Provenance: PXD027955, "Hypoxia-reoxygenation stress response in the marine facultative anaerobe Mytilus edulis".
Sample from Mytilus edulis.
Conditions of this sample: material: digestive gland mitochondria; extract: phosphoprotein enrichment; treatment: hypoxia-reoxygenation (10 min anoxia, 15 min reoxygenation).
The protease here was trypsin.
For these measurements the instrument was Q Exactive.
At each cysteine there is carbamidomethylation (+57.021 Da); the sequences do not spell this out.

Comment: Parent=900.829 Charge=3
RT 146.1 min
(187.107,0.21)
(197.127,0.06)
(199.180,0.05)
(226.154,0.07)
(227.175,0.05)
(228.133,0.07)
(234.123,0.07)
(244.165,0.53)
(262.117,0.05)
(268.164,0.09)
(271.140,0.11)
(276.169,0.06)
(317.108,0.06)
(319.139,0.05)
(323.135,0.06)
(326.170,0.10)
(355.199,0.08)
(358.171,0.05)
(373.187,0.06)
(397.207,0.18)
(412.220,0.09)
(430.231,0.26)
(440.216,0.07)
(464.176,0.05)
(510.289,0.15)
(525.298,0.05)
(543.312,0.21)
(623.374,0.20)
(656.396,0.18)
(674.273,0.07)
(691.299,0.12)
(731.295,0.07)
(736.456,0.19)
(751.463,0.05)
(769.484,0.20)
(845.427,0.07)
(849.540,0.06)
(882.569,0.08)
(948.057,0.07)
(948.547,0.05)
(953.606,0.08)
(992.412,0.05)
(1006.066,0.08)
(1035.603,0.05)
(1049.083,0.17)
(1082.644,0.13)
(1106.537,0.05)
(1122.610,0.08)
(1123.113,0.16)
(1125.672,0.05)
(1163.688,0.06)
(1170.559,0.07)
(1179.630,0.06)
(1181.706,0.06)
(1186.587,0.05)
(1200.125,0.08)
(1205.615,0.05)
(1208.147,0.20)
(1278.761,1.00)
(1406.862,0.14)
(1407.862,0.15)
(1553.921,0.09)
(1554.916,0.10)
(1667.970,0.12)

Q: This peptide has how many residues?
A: Number of residues: 25.

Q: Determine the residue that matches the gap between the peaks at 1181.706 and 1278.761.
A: Taking the difference yields 97.055, in agreement with proline (P), residue mass 97.053.

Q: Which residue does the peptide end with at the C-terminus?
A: Lysine (K).

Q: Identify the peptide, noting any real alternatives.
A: VSVGNFSDNLNFKPVEAILLIGEPK (confidence 99%)

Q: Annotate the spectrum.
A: 187.107: b(2); 197.127: int. PV; 199.180: int. IL-28; 226.154: y(2)-18; 227.175: int. IL; 228.133: int. NL; 234.123: int. NF-28; 244.165: y(2); 262.117: int. NF; 268.164: b(3)-18; 271.140: int. VGN; 276.169: int. FK; 317.108: int. SDN; 319.139: int. GNF; 326.170: int. PVE; 355.199: y(3)-18; 358.171: int. SVGN; 397.207: int. PVEA; 412.220: y(4)-18; 430.231: y(4); 440.216: b(5)-17; 464.176: int. NFSD; 510.289: int. PVEAI; 525.298: y(5)-18; 543.312: y(5); 623.374: int. PVEAIL; 656.396: y(6); 751.463: y(7)-18; 769.484: y(7); 882.569: y(8); 948.057: y(17)^2+; 953.606: y(9); 1049.083: y(19)^2+; 1082.644: y(10); 1122.610: y(20)^2+; 1123.113: y(20)^2+ 13C; 1163.688: y(11)-18; 1179.630: y(21)^2+; 1181.706: y(11); 1208.147: y(22)^2+; 1278.761: y(12); 1406.862: y(13); 1407.862: y(13) 13C; 1553.921: y(14); 1554.916: y(14) 13C; 1667.970: y(15)